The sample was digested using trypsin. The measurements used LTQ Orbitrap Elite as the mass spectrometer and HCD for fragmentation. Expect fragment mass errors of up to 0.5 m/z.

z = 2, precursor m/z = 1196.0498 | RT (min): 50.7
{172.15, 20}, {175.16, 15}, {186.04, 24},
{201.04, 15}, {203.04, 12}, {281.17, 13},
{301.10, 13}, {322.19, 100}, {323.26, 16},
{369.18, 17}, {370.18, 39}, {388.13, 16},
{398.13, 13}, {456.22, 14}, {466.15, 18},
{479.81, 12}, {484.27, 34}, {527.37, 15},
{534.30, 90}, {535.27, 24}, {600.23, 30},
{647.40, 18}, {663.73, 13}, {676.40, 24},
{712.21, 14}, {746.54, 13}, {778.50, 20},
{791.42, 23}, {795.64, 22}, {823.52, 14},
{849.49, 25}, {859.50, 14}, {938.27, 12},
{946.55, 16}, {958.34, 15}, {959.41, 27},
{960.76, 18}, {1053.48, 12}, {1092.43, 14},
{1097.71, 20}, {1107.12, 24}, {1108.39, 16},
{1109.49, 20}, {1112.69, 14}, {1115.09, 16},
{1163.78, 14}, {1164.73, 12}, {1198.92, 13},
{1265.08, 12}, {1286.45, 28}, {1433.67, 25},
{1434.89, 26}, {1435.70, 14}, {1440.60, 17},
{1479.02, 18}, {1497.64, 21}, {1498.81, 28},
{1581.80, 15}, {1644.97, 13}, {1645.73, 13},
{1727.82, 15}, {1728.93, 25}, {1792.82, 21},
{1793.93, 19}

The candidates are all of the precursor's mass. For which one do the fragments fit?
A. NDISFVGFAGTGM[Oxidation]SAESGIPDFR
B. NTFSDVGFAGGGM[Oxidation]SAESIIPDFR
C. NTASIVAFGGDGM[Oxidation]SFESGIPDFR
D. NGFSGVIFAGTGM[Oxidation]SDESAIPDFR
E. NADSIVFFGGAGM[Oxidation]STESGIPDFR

Option E: NADSIVFFGGAGM[Oxidation]STESGIPDFR.

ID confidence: high, 99%
Peak labels: y2 322.19, y4 534.30, b4-18 370.18, b5-17 484.27, b6 600.23, y4 13C 535.27, b2 186.04, y7 791.42, y15 1497.64, y5 647.40, y14 1440.60, b4 388.13, y10 1108.39, y1 175.16, b3 301.10